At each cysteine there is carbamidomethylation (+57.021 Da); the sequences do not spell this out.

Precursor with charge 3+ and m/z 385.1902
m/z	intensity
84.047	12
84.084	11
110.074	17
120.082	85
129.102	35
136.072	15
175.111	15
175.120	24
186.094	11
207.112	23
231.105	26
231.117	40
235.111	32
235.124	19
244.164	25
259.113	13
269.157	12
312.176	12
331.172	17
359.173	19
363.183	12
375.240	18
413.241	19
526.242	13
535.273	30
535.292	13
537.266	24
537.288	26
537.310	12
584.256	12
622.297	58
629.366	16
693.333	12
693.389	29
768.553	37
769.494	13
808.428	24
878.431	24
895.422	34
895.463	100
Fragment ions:
175.120: y1 +R
312.176: y2 +H
537.288: y4 +PQ
269.157: y4 2+
693.389: y5 +R
808.428: y6 +D
895.463: y7 +S
259.113: b2 +[-17.0265]-QF
878.431: y7-NH3
84.047: a1
231.117: a2
207.112: internal FS-CO
235.111: internal FS
359.173: internal SDR
363.183: internal PQH
110.074: Imm-H
120.082: Imm-F
Leading candidate: [-17.0265]-QFSDRPQHR (confident)
Modifications: cyclisation to pyroglutamate on the N-terminus
Precursor error: +5.5 ppm
Backbone bonds with an ion: 6 of 8
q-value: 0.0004
Order taken from the database: Q1-F2, P6-Q7

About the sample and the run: Species: Xenopus laevis. Cleavage enzyme: trypsin.